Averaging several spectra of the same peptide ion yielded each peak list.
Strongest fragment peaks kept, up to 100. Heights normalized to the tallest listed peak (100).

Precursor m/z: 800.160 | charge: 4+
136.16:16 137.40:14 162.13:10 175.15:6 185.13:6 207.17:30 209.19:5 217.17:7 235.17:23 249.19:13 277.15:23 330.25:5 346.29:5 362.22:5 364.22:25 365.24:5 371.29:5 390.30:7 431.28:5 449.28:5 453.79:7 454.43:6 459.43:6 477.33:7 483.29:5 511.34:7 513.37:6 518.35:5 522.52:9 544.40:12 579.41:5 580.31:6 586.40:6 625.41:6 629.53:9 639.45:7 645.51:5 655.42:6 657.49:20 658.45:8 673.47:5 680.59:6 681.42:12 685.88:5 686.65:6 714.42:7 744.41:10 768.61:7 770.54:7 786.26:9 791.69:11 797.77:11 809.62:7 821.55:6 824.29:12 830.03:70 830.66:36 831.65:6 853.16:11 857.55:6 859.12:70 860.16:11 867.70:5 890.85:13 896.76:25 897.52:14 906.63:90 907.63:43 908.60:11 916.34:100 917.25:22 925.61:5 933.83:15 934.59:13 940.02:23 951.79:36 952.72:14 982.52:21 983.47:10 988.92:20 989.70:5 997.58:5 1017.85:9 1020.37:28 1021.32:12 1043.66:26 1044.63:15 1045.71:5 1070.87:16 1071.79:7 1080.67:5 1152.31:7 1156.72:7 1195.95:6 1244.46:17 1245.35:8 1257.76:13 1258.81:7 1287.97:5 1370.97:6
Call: FSFELSPSYTHAPYTVITLHPQHGAQIR
Probability: 99%
Modified residues: none | Calculated monoisotopic mass: 3196.6094 Da | Bond coverage: 21 of 27 | Order not fixed by the main ion series: F3-E4, P13-Y14, T15-V16, G24-I27
Annotation: 136.16 Imm-Y, 175.15 y1, 207.17 a2, 217.17 b2-H2O, 235.17 b2, 364.22 b3-H2O, 365.24 b3-H2O iso1, 511.34 b4, 522.52 y9(2+), 544.40 y5, 629.53 y11(2+), 681.42 y6, 786.26 y14(2+), 797.77 y21(3+), 809.62 y7, 830.03 y22(3+), 859.12 y23(3+), 896.76 y24(3+), 906.63 y8, 907.63 y8 iso1, 916.34 y16(2+), 951.79 y17(2+), 988.92 y26(3+), 1017.85 y27(3+), 1020.37 y18(2+), 1043.66 y9, 1044.63 y9 iso1, 1070.87 y19(2+), 1152.31 y20(2+), 1156.72 y10, 1195.95 y21(2+), 1244.46 y22(2+), 1257.76 y11, 1258.81 y11 iso1, 1287.97 y23(2+), 1370.97 y12

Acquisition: Species: Zea mays. Note that fragmentation was by HCD. Fragment m/z values are accurate only to about 0.5.